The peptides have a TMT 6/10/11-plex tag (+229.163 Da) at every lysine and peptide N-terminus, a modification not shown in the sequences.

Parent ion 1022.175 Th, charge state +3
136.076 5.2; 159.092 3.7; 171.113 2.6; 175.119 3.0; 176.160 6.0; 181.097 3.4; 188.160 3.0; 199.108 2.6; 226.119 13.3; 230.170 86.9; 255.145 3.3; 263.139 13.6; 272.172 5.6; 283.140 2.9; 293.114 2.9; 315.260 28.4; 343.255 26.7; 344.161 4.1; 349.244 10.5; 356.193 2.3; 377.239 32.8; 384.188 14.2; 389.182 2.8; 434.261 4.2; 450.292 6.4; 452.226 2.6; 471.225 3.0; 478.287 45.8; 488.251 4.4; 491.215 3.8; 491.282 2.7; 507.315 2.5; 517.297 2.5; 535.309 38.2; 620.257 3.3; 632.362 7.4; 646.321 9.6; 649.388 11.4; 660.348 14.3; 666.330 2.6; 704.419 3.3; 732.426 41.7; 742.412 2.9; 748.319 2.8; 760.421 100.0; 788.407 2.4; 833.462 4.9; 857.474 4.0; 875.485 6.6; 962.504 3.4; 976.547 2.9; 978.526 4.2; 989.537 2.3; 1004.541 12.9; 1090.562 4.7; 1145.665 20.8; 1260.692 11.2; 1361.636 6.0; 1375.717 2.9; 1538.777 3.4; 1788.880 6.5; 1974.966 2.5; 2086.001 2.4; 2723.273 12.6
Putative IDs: {"IPTYEEQWSYYDDKQPYQPR": "99%"}
Calculated mass: 3063.5020 Da; Share of listed intensity explained: 37%; Observed mass: 3063.503 Da; Residues the ladder does not order: P2-Y4, S9-Y10, P16-Q18
Interpreted peaks:
136.076 5.2 immonium Y; 159.092 3.7 immonium W; 171.113 2.6 unknown; 175.119 3.0 y1; 176.160 6.0 unknown; 181.097 3.4 unknown; 188.160 3.0 unknown; 199.108 2.6 unknown; 226.119 13.3 unknown; 230.170 86.9 intact tag; 255.145 3.3 y2-17; 263.139 13.6 unknown; 272.172 5.6 y2; 283.140 2.9 unknown; 293.114 2.9 unknown; 315.260 28.4 a1; 343.255 26.7 b1; 344.161 4.1 unknown; 349.244 10.5 unknown; 356.193 2.3 unknown; 377.239 32.8 unknown; 384.188 14.2 unknown; 389.182 2.8 internal QPY; 434.261 4.2 unknown; 450.292 6.4 unknown; 452.226 2.6 unknown; 471.225 3.0 unknown; 478.287 45.8 unknown; 488.251 4.4 unknown; 491.215 3.8 internal PTYE; 491.282 2.7 unknown; 507.315 2.5 unknown; 517.297 2.5 unknown; 535.309 38.2 unknown; 620.257 3.3 internal PTYEE; 632.362 7.4 unknown; 646.321 9.6 unknown; 649.388 11.4 unknown; 660.348 14.3 y5; 666.330 2.6 unknown; 704.419 3.3 b4; 732.426 41.7 unknown; 742.412 2.9 unknown; 748.319 2.8 internal PTYEEQ; 760.421 100.0 unknown; 788.407 2.4 y6; 833.462 4.9 b5; 857.474 4.0 unknown; 875.485 6.6 unknown; 962.504 3.4 b6; 976.547 2.9 unknown; 978.526 4.2 unknown; 989.537 2.3 unknown; 1004.541 12.9 unknown; 1090.562 4.7 b7; 1145.665 20.8 y7; 1260.692 11.2 y8; 1361.636 6.0 y19(2+); 1375.717 2.9 y9; 1538.777 3.4 y10; 1788.880 6.5 y12; 1974.966 2.5 y13; 2086.001 2.4 y14-17; 2723.273 12.6 unknown

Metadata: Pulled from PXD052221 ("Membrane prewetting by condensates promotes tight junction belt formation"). The sample was sourced from Canis lupus familiaris. APEX2 biotin-phenol labelling, SP3 digestion with trypsin, TMT10plex labelling, high-pH fractionation into 6 fractions, nanoLC on Orbitrap Fusion Lumos, data-dependent acquisition. The sample: strain: MDCK-II. Proteolytic enzyme: trypsin. Spectra were acquired on Orbitrap Fusion Lumos.